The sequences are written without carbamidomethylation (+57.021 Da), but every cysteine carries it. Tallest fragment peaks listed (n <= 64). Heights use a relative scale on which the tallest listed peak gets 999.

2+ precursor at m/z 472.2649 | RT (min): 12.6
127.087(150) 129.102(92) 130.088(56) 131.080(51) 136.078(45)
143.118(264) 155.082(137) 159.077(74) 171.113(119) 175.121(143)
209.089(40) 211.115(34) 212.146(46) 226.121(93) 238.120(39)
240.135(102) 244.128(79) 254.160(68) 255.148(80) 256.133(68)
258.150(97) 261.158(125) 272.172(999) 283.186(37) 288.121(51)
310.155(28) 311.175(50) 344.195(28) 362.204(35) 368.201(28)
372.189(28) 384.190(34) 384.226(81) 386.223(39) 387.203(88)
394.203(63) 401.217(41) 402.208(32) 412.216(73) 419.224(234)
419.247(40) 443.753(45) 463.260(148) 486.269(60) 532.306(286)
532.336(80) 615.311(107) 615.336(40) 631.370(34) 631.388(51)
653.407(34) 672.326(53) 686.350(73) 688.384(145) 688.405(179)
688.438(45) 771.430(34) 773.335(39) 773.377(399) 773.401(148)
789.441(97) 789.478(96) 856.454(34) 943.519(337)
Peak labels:
| m/z | ion |
|---|---|
| 261.16 | y2 +NK |
| 362.20 | y3 +T |
| 419.22 | y4 +G |
| 532.31 | y5 +I |
| 631.37 | y6 +V |
| 688.41 | y7 +G |
| 789.44 | y8 +T |
| 443.75 | y9^2 +P |
| 155.08 | b2 +GP |
| 256.13 | b3 +T |
| 412.22 | b5 +GV |
| 129.10 | y1-H2O |
| 130.09 | y1-NH3 |
| 244.13 | y2-NH3 |
| 344.20 | y3-H2O |
| 401.22 | y4-H2O |
| 258.15 | y5-NH3^2 |
| 771.43 | y8-H2O |
| 386.22 | y8-H2O^2 |
| 238.12 | b3-H2O |
| 394.20 | b5-H2O |
| 127.09 | a2 |
| 384.23 | a5 |
| 463.26 | parent-H2O^2 |
| 943.52 | parent |
Best hit: GPTGVIGTNK
Estimated probability: 0.99
Molecular formula: C40H70N12O14
Calculated monoisotopic mass: 942.5134 Da
Error: +1.9 ppm
Matched intensity: 39%
Backbone bonds with an ion: 8 of 9
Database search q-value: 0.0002
Precursor neutral mass: 942.515 Da

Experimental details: The study checks expression of a recombinant fusion protein (MPB70 C-terminal region with the SARS-CoV-2 spike receptor-binding domain) in Mycobacterium bovis BCG. Culture filtrate and cell lysate of parental BCG and recombinant BCG 70C-RBD were separated by SDS-PAGE, and bands near 40 and 60 kDa were analysed by LC-MS/MS. Recorded for this sample: organism: Mycobacterium bovis BCG; medium: Sauton medium; extract: SDS-PAGE gel band, in-gel trypsin digest. Proteolysis: trypsin. The instrument in this experiment was TripleTOF 5600.